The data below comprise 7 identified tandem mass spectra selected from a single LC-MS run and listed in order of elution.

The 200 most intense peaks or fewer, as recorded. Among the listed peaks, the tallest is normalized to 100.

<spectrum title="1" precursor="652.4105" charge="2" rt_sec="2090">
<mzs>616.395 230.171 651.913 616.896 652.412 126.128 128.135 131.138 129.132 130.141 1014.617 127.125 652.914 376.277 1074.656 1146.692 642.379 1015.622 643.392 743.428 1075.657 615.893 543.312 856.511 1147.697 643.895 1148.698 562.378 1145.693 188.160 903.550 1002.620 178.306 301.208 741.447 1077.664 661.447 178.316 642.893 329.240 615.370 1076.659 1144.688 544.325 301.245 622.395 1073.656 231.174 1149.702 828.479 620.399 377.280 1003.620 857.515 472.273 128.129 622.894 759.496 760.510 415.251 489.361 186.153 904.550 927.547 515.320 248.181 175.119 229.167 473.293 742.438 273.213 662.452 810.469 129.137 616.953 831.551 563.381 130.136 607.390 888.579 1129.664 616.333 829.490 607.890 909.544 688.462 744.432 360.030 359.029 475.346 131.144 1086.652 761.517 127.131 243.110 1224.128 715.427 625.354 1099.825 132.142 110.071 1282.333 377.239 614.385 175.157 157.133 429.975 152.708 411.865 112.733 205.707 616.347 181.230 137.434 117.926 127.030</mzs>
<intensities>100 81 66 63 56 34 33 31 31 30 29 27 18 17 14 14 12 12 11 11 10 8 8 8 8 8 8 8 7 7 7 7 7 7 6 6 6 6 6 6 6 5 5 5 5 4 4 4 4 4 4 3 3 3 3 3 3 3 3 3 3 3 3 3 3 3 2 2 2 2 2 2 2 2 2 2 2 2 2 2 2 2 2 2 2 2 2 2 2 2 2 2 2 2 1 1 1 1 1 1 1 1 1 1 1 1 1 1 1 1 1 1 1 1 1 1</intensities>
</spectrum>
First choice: (tmt)-ANGAVVSVK(tmt) isolated at M+1
Conf.: fairly high, 90%
Competing matches: none found
Matched intensity: 53%; Order not fixed by the main ion series: none
Assigned peaks: 376.28 (y1 +K(tmt)); 475.35 (y2 +V); 562.38 (y3 +S); 661.45 (y4 +V); 760.51 (y5 +V); 831.55 (y6 +A); 888.58 (y7 +G); 1002.62 (y8 +N); 301.21 (b1 +(tmt)-A); 415.25 (b2 +N); 472.27 (b3 +G); 543.31 (b4 +A); 642.38 (b5 +V); 741.45 (b6 +V); 828.48 (b7 +S); 927.55 (b8 +V); 625.35 (b5-NH3); 810.47 (b7-H2O); 909.54 (b8-H2O); 273.21 (a1); 614.39 (a5); 651.91 (parent 2+); 243.11 (NGA internal); 230.17 (tag ion); 126.13 (reporter); 127.13 (reporter); 127.13 (reporter); 128.13 (reporter); 128.14 (reporter); 129.13 (reporter); 129.14 (reporter); 130.14 (reporter); 130.14 (reporter); 131.14 (reporter); 131.14 (reporter); 132.14 (reporter isotope); 231.17 (tag ion isotope); 377.28 (y1 isotope); 563.38 (y3 isotope); 652.41 (parent 2+ isotope); 652.91 (parent 2+ 2nd isotope); 662.45 (y4 isotope); 761.52 (y5 isotope); 1003.62 (y8 isotope)

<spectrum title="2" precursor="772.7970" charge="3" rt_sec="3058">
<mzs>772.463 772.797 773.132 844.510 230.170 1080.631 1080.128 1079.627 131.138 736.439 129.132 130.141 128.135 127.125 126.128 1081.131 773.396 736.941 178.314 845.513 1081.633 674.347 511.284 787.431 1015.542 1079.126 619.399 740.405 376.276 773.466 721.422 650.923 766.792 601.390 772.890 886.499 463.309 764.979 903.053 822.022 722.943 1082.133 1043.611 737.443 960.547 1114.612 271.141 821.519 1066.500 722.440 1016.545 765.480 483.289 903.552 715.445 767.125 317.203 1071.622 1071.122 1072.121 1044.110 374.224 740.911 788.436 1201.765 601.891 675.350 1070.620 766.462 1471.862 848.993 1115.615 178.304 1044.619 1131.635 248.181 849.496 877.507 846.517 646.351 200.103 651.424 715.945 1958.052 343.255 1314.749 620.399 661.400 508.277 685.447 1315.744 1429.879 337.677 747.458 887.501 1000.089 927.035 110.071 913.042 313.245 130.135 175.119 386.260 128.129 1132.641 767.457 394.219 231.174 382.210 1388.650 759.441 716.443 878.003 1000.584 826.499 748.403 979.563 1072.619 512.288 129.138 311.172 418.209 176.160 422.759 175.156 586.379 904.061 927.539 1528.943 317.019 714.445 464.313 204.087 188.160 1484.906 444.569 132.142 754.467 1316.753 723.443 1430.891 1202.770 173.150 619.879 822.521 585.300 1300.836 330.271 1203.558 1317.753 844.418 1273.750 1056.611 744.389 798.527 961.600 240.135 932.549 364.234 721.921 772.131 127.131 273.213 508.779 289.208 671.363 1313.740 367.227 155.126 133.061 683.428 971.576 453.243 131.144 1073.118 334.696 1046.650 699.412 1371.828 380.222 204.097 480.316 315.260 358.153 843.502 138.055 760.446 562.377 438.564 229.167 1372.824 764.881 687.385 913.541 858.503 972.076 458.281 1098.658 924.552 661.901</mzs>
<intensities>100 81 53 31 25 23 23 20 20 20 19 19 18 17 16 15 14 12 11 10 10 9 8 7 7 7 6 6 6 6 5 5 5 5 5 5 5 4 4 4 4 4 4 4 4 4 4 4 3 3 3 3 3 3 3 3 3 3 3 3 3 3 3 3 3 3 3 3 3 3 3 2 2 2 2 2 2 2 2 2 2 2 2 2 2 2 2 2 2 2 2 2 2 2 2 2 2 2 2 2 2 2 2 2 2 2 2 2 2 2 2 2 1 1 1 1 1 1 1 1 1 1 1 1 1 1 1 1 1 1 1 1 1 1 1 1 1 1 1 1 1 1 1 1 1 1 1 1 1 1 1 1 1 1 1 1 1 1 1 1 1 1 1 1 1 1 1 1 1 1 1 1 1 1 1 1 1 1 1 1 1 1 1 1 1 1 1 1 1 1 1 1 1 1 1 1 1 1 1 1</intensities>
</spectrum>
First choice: (tmt)-SGHYIVEVK(tmt)PQGVSK(tmt) isolated at M+1
Conf.: high, 99%
Competing matches: none found
Matched intensity: 70%; From protein: Probable alpha,alpha-trehalose-phosphate synthase [UDP-forming] 7 (TPS7, Q9LMI0); Order not fixed by the main ion series: none
Assigned peaks: 376.28 (y1 +K(tmt)); 463.31 (y2 +S); 562.38 (y3 +V); 619.40 (y4 +G); 747.46 (y5 +Q); 844.51 (y6 +P); 422.76 (y6 2+); 1201.77 (y7 +K(tmt)); 601.39 (y7 2+); 1300.84 (y8 +V); 650.92 (y8 2+); 1429.88 (y9 +E); 715.45 (y9 2+); 1528.94 (y10 +V); 764.98 (y10 2+); 821.52 (y11 2+ +I); 903.05 (y12 2+ +Y); 971.58 (y13 2+ +H); 1000.09 (y14 2+ +G); 317.20 (b1 +(tmt)-S); 374.22 (b2 +G); 511.28 (b3 +H); 674.35 (b4 +Y); 337.68 (b4 2+); 787.43 (b5 +I); 394.22 (b5 2+); 886.50 (b6 +V); 1015.54 (b7 +E); 508.28 (b7 2+); 1114.61 (b8 +V); 1471.86 (b9 +K(tmt)); 736.44 (b9 2+); 848.99 (b11 2+ +PQ); 877.51 (b12 2+ +G); 927.04 (b13 2+ +V); 826.50 (y6-H2O); 289.21 (a1); 483.29 (a3); 646.35 (a4); 759.44 (a5); 858.50 (a6); 766.46 (parent-H2O 3+); 766.79 (parent-NH3 3+); 772.46 (parent 3+); 358.15 (GHY internal); 382.21 (PQGV internal); 586.38 (EVK(tmt) internal); 683.43 (EVK(tmt)P internal); 685.45 (VEVK(tmt) internal); 110.07 (imm(H)); 230.17 (tag ion); 126.13 (reporter); 127.13 (reporter); 127.13 (reporter); 128.13 (reporter); 128.14 (reporter); 129.13 (reporter); 129.14 (reporter); 130.14 (reporter); 130.14 (reporter); 131.14 (reporter); 131.14 (reporter); 132.14 (reporter isotope); 231.17 (tag ion isotope); 464.31 (y2 isotope); 508.78 (b7 2+ isotope); 512.29 (b3 isotope); 601.89 (y7 2+ isotope); 620.40 (y4 isotope); 651.42 (y8 2+ isotope); 675.35 (b4 isotope); 715.95 (y9 2+ isotope); 716.44 (y9 2+ 2nd isotope); 736.94 (b9 2+ isotope); 737.44 (b9 2+ 2nd isotope); 760.45 (a5 isotope); 765.48 (y10 2+ isotope); 767.13 (parent-NH3 3+ isotope); 767.46 (parent-NH3 3+ 2nd isotope); 772.80 (parent 3+ isotope); 773.13 (parent 3+ 2nd isotope); 773.47 (parent 3+ 3rd isotope); 788.44 (b5 isotope); 822.02 (y11 2+ isotope); 822.52 (y11 2+ 2nd isotope); 845.51 (y6 isotope); 846.52 (y6 2nd isotope); 849.50 (b11 2+ isotope); 878.00 (b12 2+ isotope); 887.50 (b6 isotope); 903.55 (y12 2+ isotope); 904.06 (y12 2+ 2nd isotope); 927.54 (b13 2+ isotope); 972.08 (y13 2+ isotope); 1000.58 (y14 2+ isotope); 1016.55 (b7 isotope); 1115.62 (b8 isotope); 1202.77 (y7 isotope); 1430.89 (y9 isotope)

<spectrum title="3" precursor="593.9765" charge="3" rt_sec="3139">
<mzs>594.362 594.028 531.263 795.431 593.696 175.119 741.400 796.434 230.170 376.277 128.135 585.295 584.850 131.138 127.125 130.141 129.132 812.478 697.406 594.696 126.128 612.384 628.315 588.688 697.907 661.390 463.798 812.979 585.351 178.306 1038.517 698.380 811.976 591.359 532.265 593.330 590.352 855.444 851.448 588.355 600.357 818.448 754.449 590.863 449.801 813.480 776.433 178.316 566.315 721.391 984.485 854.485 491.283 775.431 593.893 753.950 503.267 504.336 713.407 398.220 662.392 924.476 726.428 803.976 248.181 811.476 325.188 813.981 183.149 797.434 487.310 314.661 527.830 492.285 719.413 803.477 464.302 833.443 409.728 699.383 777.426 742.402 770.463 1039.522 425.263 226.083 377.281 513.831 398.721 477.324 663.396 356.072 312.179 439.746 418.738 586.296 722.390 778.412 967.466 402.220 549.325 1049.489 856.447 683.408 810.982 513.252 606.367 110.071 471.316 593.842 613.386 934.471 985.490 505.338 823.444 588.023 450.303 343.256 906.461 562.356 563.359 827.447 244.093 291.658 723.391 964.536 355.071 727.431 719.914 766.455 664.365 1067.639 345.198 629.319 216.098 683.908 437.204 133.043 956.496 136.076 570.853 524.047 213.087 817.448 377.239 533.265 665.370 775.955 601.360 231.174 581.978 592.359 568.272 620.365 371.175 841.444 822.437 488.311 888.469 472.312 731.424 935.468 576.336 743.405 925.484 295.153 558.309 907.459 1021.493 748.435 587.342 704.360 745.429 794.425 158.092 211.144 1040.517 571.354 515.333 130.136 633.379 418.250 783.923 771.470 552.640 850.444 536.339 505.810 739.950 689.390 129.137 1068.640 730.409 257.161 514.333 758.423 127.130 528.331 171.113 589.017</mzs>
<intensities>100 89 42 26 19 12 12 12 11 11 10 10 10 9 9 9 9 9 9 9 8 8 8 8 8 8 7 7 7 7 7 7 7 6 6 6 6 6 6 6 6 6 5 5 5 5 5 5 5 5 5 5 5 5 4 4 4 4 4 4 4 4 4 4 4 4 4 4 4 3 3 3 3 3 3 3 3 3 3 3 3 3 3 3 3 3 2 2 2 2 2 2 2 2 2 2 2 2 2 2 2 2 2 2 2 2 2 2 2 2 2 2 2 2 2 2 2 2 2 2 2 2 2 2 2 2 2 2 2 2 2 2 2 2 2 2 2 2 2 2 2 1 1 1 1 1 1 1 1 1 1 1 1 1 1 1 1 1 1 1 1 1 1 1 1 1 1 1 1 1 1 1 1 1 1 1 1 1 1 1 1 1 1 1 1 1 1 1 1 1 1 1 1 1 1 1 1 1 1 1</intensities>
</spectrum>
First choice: (tmt)-DGEPLNEPLC(cam)LHR isolated at M+1
Conf.: high, 99%
Competing matches: none found
Matched intensity: 33%; Order not fixed by the main ion series: none
Assigned peaks: 175.12 (y1 +R); 312.18 (y2 +H); 425.26 (y3 +L); 585.30 (y4 +C(cam)); 698.38 (y5 +L); 795.43 (y6 +P); 398.22 (y6 2+); 924.48 (y7 +E); 1038.52 (y8 +N); 345.20 (b1 +(tmt)-D); 402.22 (b2 +G); 531.26 (b3 +E); 628.32 (b4 +P); 741.40 (b5 +L); 855.44 (b6 +N); 984.49 (b7 +E); 158.09 (y1-NH3); 295.15 (y2-NH3); 568.27 (y4-NH3); 778.41 (y6-NH3); 906.46 (y7-H2O); 1021.49 (y8-NH3); 513.25 (b3-H2O); 967.47 (b7-NH3); 503.27 (a3); 713.41 (a5); 827.45 (a6); 956.50 (a7); 325.19 (PLN internal); 371.18 (PLC(cam) internal); 664.37 (PLNEPL internal); 110.07 (imm(H)); 133.04 (imm(C(cam))); 230.17 (tag ion); 126.13 (reporter); 127.13 (reporter); 127.13 (reporter); 128.14 (reporter); 129.13 (reporter); 129.14 (reporter); 130.14 (reporter); 130.14 (reporter); 131.14 (reporter); 231.17 (tag ion isotope); 398.72 (y6 2+ isotope); 532.27 (b3 isotope); 533.27 (b3 2nd isotope); 586.30 (y4 isotope); 629.32 (b4 isotope); 665.37 (PLNEPL internal isotope); 699.38 (y5 isotope); 742.40 (b5 isotope); 743.41 (b5 2nd isotope); 796.43 (y6 isotope); 797.43 (y6 2nd isotope); 856.45 (b6 isotope); 907.46 (y7-H2O isotope); 925.48 (y7 isotope); 985.49 (b7 isotope); 1039.52 (y8 isotope); 1040.52 (y8 2nd isotope)

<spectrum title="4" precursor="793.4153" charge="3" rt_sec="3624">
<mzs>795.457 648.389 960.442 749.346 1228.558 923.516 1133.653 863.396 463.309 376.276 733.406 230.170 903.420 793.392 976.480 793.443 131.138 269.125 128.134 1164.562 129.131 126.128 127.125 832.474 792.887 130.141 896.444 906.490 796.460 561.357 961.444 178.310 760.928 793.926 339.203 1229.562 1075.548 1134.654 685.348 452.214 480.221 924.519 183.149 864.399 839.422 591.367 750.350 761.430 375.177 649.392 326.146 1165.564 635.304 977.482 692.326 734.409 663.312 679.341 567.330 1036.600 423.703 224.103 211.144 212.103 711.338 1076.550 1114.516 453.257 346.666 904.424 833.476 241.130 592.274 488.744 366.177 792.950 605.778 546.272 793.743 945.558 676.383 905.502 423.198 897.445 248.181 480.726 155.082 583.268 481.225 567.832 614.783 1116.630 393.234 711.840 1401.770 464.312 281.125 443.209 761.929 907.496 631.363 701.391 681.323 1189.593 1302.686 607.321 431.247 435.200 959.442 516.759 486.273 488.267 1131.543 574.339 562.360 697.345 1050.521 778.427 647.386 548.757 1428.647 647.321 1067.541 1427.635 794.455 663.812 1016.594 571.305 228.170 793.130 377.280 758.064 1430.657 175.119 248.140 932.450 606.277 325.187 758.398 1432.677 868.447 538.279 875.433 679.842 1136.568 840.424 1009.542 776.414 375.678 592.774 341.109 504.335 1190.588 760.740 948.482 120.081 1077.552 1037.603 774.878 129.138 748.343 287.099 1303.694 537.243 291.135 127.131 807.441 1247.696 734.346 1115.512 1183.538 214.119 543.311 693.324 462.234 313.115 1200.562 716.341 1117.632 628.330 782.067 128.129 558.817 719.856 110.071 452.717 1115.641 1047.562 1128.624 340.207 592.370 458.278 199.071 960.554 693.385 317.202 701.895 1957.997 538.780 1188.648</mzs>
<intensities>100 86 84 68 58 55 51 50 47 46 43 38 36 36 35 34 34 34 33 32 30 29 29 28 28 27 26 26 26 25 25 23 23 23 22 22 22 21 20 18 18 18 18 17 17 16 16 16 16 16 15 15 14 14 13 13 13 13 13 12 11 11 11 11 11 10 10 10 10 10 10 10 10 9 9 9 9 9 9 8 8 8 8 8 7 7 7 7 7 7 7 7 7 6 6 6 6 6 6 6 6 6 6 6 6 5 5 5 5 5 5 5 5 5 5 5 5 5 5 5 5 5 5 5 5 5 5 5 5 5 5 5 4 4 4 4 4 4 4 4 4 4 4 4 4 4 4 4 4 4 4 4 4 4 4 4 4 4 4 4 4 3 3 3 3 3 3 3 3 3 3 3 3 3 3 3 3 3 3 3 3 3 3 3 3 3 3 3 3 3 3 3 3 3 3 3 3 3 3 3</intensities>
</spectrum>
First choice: (tmt)-SNDTSEIVNN(deam)GAIVGDGQK(tmt) isolated at M+1
Conf.: fairly high, 85%
Competing matches: none found
Matched intensity: 25%; Order not fixed by the main ion series: N10-G11
Assigned peaks: 376.28 (y1 +K(tmt)); 504.34 (y2 +Q); 561.36 (y3 +G); 676.38 (y4 +D); 733.41 (y5 +G); 832.47 (y6 +V); 945.56 (y7 +I); 1016.59 (y8 +A); 1188.65 (y10 +N(deam)G); 1302.69 (y11 +N); 317.20 (b1 +(tmt)-S); 431.25 (b2 +N); 546.27 (b3 +D); 647.32 (b4 +T); 734.35 (b5 +S); 863.40 (b6 +E); 976.48 (b7 +I); 1075.55 (b8 +V); 1189.59 (b9 +N); 1432.68 (b12 +N(deam)GA); 716.34 (b5-H2O); 948.48 (a7); 230.17 (tag ion); 126.13 (reporter); 127.13 (reporter); 127.13 (reporter); 128.13 (reporter); 128.13 (reporter); 129.13 (reporter); 129.14 (reporter); 130.14 (reporter); 131.14 (reporter); 377.28 (y1 isotope); 562.36 (y3 isotope); 734.41 (y5 isotope); 833.48 (y6 isotope); 864.40 (b6 isotope); 977.48 (b7 isotope); 1076.55 (b8 isotope); 1077.55 (b8 2nd isotope); 1190.59 (b9 isotope); 1303.69 (y11 isotope)

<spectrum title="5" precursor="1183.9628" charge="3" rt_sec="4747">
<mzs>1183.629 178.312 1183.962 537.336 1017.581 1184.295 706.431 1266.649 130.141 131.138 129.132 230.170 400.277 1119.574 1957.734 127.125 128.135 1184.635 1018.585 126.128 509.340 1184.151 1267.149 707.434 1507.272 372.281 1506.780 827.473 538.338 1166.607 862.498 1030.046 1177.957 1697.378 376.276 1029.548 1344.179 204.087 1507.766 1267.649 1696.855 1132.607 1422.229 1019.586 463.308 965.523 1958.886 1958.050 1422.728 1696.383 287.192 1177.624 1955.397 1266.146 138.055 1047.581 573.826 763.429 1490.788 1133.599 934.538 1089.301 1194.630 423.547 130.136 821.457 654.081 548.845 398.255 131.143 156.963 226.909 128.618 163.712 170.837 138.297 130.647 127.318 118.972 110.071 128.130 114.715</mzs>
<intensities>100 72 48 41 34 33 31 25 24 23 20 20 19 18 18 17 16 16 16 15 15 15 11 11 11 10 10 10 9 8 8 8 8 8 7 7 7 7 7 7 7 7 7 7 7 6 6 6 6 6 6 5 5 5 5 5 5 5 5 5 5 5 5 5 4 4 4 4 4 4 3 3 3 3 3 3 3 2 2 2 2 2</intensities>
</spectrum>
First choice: (tmt)-GIHPEVANVASADEFEYK(tmt)DPVDGSVSK(tmt) isolated at M+2
Conf.: high, 99%
Competing matches: none found
Matched intensity: 49%; Order not fixed by the main ion series: P4-E5, A7-N8, A10-D13, E14-K18, P20-V21, G23-V25
Assigned peaks: 376.28 (y1 +K(tmt)); 463.31 (y2 +S); 706.43 (y5 +GSV); 821.46 (y6 +D); 1017.58 (y8 +PV); 1132.61 (y9 +D); 1029.55 (y14 2+); 287.19 (b1 +(tmt)-G); 400.28 (b2 +I); 537.34 (b3 +H); 763.43 (b5 +PE); 862.50 (b6 +V); 1047.58 (b8 +AN); 573.83 (b9 2+ +V); 1490.79 (b13); 1266.15 (b19 2+); 372.28 (a2); 509.34 (a3); 1019.59 (a8); 1177.62 (parent-NH3 3+); 110.07 (imm(H)); 230.17 (tag ion); 126.13 (reporter); 127.13 (reporter); 128.13 (reporter); 128.14 (reporter); 129.13 (reporter); 130.14 (reporter); 130.14 (reporter); 131.14 (reporter); 131.14 (reporter); 538.34 (b3 isotope); 707.43 (y5 isotope); 1018.59 (y8 isotope); 1030.05 (y14 2+ isotope); 1177.96 (parent-NH3 3+ isotope); 1266.65 (b19 2+ isotope); 1267.15 (b19 2+ 2nd isotope); 1267.65 (b19 2+ 3rd isotope)

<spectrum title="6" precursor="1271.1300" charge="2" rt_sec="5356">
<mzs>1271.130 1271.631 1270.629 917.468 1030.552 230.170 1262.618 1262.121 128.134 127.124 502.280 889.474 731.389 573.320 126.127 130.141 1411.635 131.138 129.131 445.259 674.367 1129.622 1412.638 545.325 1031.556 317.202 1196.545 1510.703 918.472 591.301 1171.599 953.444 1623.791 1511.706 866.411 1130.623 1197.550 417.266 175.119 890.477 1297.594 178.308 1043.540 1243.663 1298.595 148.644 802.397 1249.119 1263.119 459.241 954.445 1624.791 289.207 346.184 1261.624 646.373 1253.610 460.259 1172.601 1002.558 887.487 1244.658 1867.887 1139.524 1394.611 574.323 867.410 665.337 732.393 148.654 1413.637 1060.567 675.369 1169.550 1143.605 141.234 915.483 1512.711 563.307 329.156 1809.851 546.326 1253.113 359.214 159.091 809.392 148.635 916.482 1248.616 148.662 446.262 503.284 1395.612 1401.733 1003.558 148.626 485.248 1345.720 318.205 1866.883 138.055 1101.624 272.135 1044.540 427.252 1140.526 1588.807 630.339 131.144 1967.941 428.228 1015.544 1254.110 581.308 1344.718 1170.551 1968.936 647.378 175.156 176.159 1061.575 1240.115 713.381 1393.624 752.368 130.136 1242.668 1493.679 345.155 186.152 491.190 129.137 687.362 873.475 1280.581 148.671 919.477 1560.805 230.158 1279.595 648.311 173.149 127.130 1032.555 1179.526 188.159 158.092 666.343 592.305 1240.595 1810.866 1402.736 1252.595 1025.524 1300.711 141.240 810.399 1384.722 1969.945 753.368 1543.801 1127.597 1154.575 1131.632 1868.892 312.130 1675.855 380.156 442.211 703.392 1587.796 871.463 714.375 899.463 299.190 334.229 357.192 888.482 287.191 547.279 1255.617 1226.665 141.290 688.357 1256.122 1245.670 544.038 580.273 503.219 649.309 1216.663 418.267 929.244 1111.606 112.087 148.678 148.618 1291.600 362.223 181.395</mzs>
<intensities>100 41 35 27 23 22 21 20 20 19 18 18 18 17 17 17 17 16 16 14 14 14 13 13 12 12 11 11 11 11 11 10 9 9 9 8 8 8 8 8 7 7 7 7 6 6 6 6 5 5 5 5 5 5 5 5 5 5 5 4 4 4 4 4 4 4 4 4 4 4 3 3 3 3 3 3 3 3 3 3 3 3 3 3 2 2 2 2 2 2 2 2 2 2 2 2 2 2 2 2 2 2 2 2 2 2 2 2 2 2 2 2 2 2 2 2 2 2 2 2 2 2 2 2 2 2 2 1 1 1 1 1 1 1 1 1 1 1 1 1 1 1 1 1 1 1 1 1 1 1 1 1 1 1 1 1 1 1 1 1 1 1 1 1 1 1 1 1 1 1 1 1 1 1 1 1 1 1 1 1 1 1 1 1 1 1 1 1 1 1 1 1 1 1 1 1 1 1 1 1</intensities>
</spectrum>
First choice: (tmt)-SQGATGWLVNTGWSGGSYGVGNR isolated at M+1
Conf.: high, 99%
Competing matches: none found
Matched intensity: 81%; Order not fixed by the main ion series: Y18-V20, G21-N22
Assigned peaks: 175.12 (y1 +R); 346.18 (y3 +GN); 665.34 (y6 +YGV); 752.37 (y7 +S); 809.39 (y8 +G); 866.41 (y9 +G); 953.44 (y10 +S); 1139.52 (y11 +W); 1196.55 (y12 +G); 1297.59 (y13 +T); 1411.64 (y14 +N); 1510.70 (y15 +V); 1623.79 (y16 +L); 1866.88 (y18 +GW); 1967.94 (y19 +T); 317.20 (b1 +(tmt)-S); 445.26 (b2 +Q); 502.28 (b3 +G); 573.32 (b4 +A); 674.37 (b5 +T); 731.39 (b6 +G); 917.47 (b7 +W); 1030.55 (b8 +L); 1129.62 (b9 +V); 1243.66 (b10 +N); 1344.72 (b11 +T); 1401.73 (b12 +G); 158.09 (y1-NH3); 272.14 (y2-NH3); 329.16 (y3-NH3); 648.31 (y6-NH3); 1179.53 (y12-NH3); 1393.62 (y14-H2O); 1394.61 (y14-NH3); 1493.68 (y15-NH3); 427.25 (b2-H2O); 713.38 (b6-H2O); 899.46 (b7-H2O); 1111.61 (b9-H2O); 289.21 (a1); 417.27 (a2); 545.33 (a4); 646.37 (a5); 703.39 (a6); 889.47 (a7); 1002.56 (a8); 1101.62 (a9); 1261.62 (parent-H2O 2+); 1262.12 (parent-NH3 2+); 1270.63 (parent 2+); 345.16 (TGW internal); 357.19 (GWL internal); 112.09 (imm(R-NH3)); 159.09 (imm(W)); 230.17 (tag ion); 126.13 (reporter); 127.12 (reporter); 127.13 (reporter); 128.13 (reporter); 129.13 (reporter); 129.14 (reporter); 130.14 (reporter); 130.14 (reporter); 131.14 (reporter); 131.14 (reporter); 318.21 (b1 isotope); 418.27 (a2 isotope); 446.26 (b2 isotope); 503.28 (b3 isotope); 546.33 (a4 isotope); 574.32 (b4 isotope); 647.38 (a5 isotope); 649.31 (y6-NH3 isotope); 666.34 (y6 isotope); 675.37 (b5 isotope); 732.39 (b6 isotope); 753.37 (y7 isotope); 810.40 (y8 isotope); 867.41 (y9 isotope); 890.48 (a7 isotope); 918.47 (b7 isotope); 919.48 (b7 2nd isotope); 954.45 (y10 isotope); 1003.56 (a8 isotope); 1031.56 (b8 isotope); 1032.56 (b8 2nd isotope); 1130.62 (b9 isotope); 1131.63 (b9 2nd isotope); 1140.53 (y11 isotope); 1197.55 (y12 isotope); 1244.66 (b10 isotope); 1245.67 (b10 2nd isotope); 1262.62 (parent-NH3 2+ isotope); 1263.12 (parent-NH3 2+ 2nd isotope); 1271.13 (parent 2+ isotope); 1271.63 (parent 2+ 2nd isotope); 1298.60 (y13 isotope); 1345.72 (b11 isotope); 1395.61 (y14-NH3 isotope); 1402.74 (b12 isotope); 1412.64 (y14 isotope); 1413.64 (y14 2nd isotope); 1511.71 (y15 isotope); 1512.71 (y15 2nd isotope); 1624.79 (y16 isotope); 1867.89 (y18 isotope); 1868.89 (y18 2nd isotope); 1968.94 (y19 isotope); 1969.95 (y19 2nd isotope)

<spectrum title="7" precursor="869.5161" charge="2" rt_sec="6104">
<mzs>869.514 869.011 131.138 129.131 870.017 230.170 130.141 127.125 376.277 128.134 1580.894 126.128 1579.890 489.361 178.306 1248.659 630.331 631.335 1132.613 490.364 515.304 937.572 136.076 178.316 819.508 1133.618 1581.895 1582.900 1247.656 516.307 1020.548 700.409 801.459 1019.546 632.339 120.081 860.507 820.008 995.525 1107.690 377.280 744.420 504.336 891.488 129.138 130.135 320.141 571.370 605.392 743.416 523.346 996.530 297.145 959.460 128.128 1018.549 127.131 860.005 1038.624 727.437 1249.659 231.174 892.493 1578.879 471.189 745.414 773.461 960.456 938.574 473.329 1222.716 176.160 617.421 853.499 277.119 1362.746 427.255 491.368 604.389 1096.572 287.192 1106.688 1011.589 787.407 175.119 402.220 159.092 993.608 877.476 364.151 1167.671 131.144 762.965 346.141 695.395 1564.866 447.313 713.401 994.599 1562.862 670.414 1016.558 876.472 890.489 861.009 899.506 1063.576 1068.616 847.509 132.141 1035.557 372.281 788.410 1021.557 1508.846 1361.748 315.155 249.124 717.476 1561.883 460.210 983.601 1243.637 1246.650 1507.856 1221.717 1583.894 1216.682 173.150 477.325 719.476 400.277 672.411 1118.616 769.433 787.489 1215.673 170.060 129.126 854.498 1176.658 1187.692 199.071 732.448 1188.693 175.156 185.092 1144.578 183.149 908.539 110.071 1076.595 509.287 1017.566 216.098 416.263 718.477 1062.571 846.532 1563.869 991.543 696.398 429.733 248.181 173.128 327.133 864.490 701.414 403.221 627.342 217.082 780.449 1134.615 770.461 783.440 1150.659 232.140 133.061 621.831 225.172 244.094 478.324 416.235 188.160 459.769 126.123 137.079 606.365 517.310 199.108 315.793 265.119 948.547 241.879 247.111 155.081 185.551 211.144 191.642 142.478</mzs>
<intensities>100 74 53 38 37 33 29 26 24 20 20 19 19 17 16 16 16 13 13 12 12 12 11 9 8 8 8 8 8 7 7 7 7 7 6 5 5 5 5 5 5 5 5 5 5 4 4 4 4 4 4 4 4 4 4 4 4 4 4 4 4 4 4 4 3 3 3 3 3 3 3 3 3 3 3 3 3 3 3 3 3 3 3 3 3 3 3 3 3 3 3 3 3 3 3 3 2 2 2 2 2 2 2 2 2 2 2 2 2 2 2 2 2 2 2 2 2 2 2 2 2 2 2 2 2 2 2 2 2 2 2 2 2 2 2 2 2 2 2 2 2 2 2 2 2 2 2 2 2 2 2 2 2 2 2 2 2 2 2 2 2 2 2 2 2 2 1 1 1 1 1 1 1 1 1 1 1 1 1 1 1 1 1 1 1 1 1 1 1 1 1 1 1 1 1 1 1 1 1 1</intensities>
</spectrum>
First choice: (tmt)-GLDDLFQIDIK(tmt) isolated at M+3
Conf.: high, 99%
Competing matches: none found
Matched intensity: 39%; Order not fixed by the main ion series: none
Assigned peaks: 376.28 (y1 +K(tmt)); 489.36 (y2 +I); 604.39 (y3 +D); 717.48 (y4 +I); 287.19 (b1 +(tmt)-G); 400.28 (b2 +L); 515.30 (b3 +D); 630.33 (b4 +D); 743.42 (b5 +L); 890.49 (b6 +F); 1018.55 (b7 +Q); 1246.65 (b9 +ID); 372.28 (a2); 120.08 (imm(F)); 230.17 (tag ion); 126.12 (reporter); 126.13 (reporter); 127.13 (reporter); 127.13 (reporter); 128.13 (reporter); 128.13 (reporter); 129.13 (reporter); 129.13 (reporter); 129.14 (reporter); 130.14 (reporter); 130.14 (reporter); 131.14 (reporter); 131.14 (reporter); 132.14 (reporter isotope); 231.17 (tag ion isotope); 377.28 (y1 isotope); 516.31 (b3 isotope); 517.31 (b3 2nd isotope); 605.39 (y3 isotope); 631.34 (b4 isotope); 632.34 (b4 2nd isotope); 718.48 (y4 isotope); 719.48 (y4 2nd isotope); 744.42 (b5 isotope); 891.49 (b6 isotope); 892.49 (b6 2nd isotope); 1019.55 (b7 isotope); 1020.55 (b7 2nd isotope); 1021.56 (b7 3rd isotope); 1247.66 (b9 isotope); 1248.66 (b9 2nd isotope); 1249.66 (b9 3rd isotope)

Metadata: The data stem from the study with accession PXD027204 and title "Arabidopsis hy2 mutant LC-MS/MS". In terms of species, the sample is from Arabidopsis thaliana. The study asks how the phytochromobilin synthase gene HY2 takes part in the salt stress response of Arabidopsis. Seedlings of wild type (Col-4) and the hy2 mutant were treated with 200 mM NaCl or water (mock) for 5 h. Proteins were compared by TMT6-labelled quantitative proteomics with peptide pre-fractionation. Conditions of this sample: strain: Col-4; material: seedlings; genotype: wild type; medium: half-strength Murashige and Skoog, 1% sucrose, agar; fraction: 5. Protein digestion was performed with trypsin. Mass spectrometer Orbitrap Fusion Lumos, fragmentation HCD.